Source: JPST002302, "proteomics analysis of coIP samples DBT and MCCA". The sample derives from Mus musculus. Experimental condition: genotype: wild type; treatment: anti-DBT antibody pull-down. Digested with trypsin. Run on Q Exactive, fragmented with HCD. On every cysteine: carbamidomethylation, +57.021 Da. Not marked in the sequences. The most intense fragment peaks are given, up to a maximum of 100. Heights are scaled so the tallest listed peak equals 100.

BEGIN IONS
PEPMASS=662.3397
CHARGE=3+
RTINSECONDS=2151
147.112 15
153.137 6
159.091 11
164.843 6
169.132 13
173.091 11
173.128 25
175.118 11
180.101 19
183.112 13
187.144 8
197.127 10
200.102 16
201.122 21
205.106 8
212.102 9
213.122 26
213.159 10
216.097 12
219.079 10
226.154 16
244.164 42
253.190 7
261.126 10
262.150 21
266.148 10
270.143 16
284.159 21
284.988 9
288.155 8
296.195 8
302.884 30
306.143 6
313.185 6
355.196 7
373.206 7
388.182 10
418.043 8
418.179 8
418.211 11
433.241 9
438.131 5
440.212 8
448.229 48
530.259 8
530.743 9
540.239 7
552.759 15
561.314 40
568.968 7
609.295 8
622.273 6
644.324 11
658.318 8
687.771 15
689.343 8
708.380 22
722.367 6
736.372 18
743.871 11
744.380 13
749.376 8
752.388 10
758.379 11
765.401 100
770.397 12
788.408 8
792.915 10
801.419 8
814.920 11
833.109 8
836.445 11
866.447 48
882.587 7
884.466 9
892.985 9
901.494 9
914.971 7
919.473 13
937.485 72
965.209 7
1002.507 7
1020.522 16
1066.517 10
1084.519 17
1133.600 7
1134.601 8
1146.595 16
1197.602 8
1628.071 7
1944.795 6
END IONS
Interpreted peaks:
175.118 y1
262.150 y2
448.229 y3
561.314 y4
708.380 y5
765.401 y6
866.447 y7
937.485 y8
1084.519 y9
1197.602 y10
201.122 b2
373.206 b4
689.343 b7
788.408 b8
901.494 b9
919.473 y8-H2O
1020.522 y9-CH4SO
1066.517 y9-H2O
1133.600 y10-CH4SO
183.112 b2-H2O
284.159 b3-H2O
355.196 b4-H2O
770.397 b8-H2O
884.466 b9-NH3
173.128 a2
173.091 TA internal
200.102 AQ internal
213.159 VL internal
216.097 QS internal
219.079 M[Oxidation]A internal
261.126 LM[Oxidation] internal
270.143 STV-H2O internal
288.155 STV internal
306.143 TGF internal
388.182 STAQ internal
159.091 imm(W)
1134.601 y10-CH4SO 13C
Putative IDs:
1. LSTAQSTVLM[Oxidation]ATGFIWSR [99%]
Modified residues: oxidation on M10
Elemental formula: C88H141N23O27S
Mass error: -5.8 ppm
Cleavages seen: 13 of 17
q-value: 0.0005
Protein match: Mitochondrial pyruvate carrier 2 (Mpc2, Q9D023)
Location: 67-84
Protein's organism: Mus musculus
Measured neutral mass: 1983.997 Da
Stretches of unproven order: L1-S2, T3-A4, Q5-T7